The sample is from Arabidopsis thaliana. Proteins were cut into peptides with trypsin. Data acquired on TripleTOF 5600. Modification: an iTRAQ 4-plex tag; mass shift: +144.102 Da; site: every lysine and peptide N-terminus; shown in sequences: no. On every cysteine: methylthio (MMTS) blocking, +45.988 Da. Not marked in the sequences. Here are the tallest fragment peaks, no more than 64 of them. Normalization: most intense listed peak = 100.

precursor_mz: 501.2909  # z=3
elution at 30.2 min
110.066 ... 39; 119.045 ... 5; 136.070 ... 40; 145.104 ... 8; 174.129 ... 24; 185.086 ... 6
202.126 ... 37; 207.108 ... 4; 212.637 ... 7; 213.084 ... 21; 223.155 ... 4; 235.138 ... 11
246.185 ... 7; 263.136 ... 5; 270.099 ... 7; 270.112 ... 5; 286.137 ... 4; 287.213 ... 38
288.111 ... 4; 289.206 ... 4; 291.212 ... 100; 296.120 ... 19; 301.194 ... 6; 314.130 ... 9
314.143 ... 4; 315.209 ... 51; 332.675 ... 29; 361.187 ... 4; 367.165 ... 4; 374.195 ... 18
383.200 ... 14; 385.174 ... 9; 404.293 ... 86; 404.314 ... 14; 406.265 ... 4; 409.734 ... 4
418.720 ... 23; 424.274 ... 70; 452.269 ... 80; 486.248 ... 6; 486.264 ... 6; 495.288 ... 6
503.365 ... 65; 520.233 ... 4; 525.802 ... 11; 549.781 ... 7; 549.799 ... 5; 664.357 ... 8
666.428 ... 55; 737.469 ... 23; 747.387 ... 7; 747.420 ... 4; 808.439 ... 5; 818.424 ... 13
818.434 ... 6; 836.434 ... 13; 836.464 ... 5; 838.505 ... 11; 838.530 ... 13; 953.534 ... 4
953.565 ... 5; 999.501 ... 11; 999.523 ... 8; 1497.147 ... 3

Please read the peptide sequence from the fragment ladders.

With m/z 501.2909 and charge 3+, the precursor has a neutral mass of 1500.851 Da.

y ions, from the C-terminus, starting at water plus a proton (19.018):
y1 291.212: +272.194 = K(+144.10)
y2 404.293: +113.081 = L/I
y3 503.365: +99.072 = V
y4 666.428: +163.063 = Y
y5 737.469: +71.041 = A
y6 838.505: +101.036 = T
y7 953.534: +115.029 = D
Remainder from the last y ion to MH+: 548.32 = an unread stretch

b series | from N-terminus | start H+ (1.007):
b1 202.126: +201.119 = G with the terminal +144.10
b2 315.209: +113.083 = L/I
b3 452.269: +137.060 = H
b5 664.357: +212.088 = a gap, perhaps D + P
b7 836.434: +172.077 = a gap, perhaps A + T
b8 999.501: +163.067 = Y
Last b ion to whole peptide (MH+, less water): 484.35 = an unread stretch

Between the cleavages of b 452.269 and y 953.534, by the precursor mass: 97.06 = P

Record: peptide GLHPDTAYVIK, matched; mass 1500.854 Da, calculated. Telling L from I takes more than these masses.

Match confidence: 0.99
Marked peaks: 291.212 y1, 404.293 y2, 452.269 b3, 424.274 a3, 503.365 y3, 666.428 y4, 315.209 b2, 287.213 a2, 202.126 b1, 332.675 b5²⁺, 418.720 b7²⁺, 737.469 y5, 213.084 int. PD, 296.120 int. PDT-H2O, 374.195 b6-H2O²⁺, 383.200 b6²⁺, 818.424 b7-H2O, 836.434 b7, 838.505 y6, 999.501 b8, 525.802 y8²⁺, 314.130 int. PDT, 664.357 b5, 549.781 b9²⁺, 747.387 b6-H2O, 495.288 parent-H2O³⁺, 263.136 int. YV, 808.439 a7, 953.534 y7